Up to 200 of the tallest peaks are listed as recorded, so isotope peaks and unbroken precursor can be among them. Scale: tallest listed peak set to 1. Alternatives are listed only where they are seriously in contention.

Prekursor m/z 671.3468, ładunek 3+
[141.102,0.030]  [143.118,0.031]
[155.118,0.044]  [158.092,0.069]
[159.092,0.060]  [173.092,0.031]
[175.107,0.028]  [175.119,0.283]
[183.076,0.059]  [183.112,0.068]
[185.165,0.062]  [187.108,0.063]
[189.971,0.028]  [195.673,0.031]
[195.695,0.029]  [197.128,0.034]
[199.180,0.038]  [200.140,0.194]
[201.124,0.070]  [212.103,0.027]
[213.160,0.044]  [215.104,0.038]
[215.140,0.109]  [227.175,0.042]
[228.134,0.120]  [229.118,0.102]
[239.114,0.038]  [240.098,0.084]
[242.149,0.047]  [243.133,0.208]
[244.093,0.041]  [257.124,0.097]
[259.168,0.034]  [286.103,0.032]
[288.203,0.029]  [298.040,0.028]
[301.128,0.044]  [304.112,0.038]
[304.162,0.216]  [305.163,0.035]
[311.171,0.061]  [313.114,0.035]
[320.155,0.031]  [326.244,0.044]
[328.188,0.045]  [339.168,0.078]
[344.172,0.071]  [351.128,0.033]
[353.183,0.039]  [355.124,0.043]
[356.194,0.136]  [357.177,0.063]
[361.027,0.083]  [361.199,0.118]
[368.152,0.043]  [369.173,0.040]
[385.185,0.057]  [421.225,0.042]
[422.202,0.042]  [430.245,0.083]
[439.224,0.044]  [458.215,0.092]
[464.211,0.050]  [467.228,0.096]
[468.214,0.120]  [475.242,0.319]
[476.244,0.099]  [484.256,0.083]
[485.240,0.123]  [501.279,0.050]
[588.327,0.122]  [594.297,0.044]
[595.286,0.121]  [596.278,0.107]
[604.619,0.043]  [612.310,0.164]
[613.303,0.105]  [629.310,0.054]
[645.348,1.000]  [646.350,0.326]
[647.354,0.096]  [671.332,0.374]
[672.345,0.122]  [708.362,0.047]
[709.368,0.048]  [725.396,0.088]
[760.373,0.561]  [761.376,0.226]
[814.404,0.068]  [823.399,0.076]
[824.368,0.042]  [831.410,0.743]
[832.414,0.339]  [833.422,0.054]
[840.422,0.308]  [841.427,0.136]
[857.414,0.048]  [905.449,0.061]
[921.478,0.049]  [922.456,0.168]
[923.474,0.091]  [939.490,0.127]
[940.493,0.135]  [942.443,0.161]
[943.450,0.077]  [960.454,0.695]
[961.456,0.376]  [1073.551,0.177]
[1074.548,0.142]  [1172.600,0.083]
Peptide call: NLQQQLDVLEADGLNWR - 99%
Modified residues: none | Formula: C87H138N26O29 | Theoretical neutral mass: 2011.0123 Da | Intensity explained: 72% | Cleavages seen: 15 of 16 | Stretches of unproven order: N1-L2
Fragment matches:
175.12 → y1
361.20 → y2
475.24 → y3
588.33 → y4
645.35 → y5
760.37 → y6
831.41 → y7
960.45 → y8
1172.60 → y10
228.13 → b2
356.19 → b3
484.26 → b4
612.31 → b5
725.40 → b6
840.42 → b7
939.49 → b8
158.09 → y1-NH3
344.17 → y2-NH3
458.22 → y3-NH3
942.44 → y8-H2O
940.49 → y16-H2O^2+
339.17 → b3-NH3
467.23 → b4-NH3
594.30 → b5-H2O
595.29 → b5-NH3
708.36 → b6-NH3
823.40 → b7-NH3
921.48 → b8-H2O
922.46 → b8-NH3
200.14 → a2
185.17 → int(VL-CO)
187.11 → int(DV-CO)
201.12 → int(LD-CO)
213.16 → int(VL)
215.10 → int(DV)
215.14 → int(LE-CO)
229.12 → int(LD)
242.15 → int(LQ)
243.13 → int(LE)
244.09 → int(ADG)
257.12 → int(QQ)
301.13 → int(NW)
328.19 → int(LDV)
357.18 → int(QLD)
385.19 → int(QQQ)
159.09 → imm(W)
476.24 → y3 13C
646.35 → y5 13C
647.35 → y5 13C2
761.38 → y6 13C
832.41 → y7 13C
833.42 → y7 13C2
841.43 → b7 13C
943.45 → y8-H2O 13C
961.46 → y8 13C

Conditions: Sample source (organism): Sus scrofa domesticus. Porcine hearts decellularized and processed to ECM hydrogel; bottom-up proteomics digestion; LC-MS/MS on Q Exactive HF. Recorded for this sample: material: decellularized heart extracellular matrix hydrogel. Digestion of the proteins employed trypsin. The measurements used Q Exactive HF as the mass spectrometer and HCD for fragmentation.